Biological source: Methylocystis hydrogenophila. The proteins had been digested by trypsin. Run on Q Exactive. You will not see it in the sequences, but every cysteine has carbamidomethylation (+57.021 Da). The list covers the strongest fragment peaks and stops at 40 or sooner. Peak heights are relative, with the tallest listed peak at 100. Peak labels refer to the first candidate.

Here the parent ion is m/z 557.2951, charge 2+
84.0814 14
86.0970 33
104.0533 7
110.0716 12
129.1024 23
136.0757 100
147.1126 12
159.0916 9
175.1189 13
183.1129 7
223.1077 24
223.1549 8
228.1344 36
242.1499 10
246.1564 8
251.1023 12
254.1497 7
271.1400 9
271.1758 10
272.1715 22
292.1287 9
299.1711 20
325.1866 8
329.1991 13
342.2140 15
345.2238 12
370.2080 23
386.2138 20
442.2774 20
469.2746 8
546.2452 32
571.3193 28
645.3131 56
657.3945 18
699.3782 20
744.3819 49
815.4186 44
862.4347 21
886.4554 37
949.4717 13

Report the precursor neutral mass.
1112.576 Da; that is (m/z − 1.00728) times 2.

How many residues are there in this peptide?
12 residues.

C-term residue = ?
The residue is arginine (R).

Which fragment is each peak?
175.1189: y1
386.2138: y4
546.2452: y5
645.3131: y6
744.3819: y7
815.4186: y8
886.4554: y9
228.1344: b3
299.1711: b4
370.2080: b5
469.2746: b6
271.1758: a4
342.2140: a5
242.1499: internal VAA

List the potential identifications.
AGVAAVVCGPGR (very high)

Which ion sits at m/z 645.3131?
The ion observed at m/z 645.3131 is y6. It represents the last 6 residues (VCGPGR), charge 1+.

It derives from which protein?
Acetylornithine deacetylase (argE, A0ABX6EDF5, Methylocystis rosea), residues 342 to 353.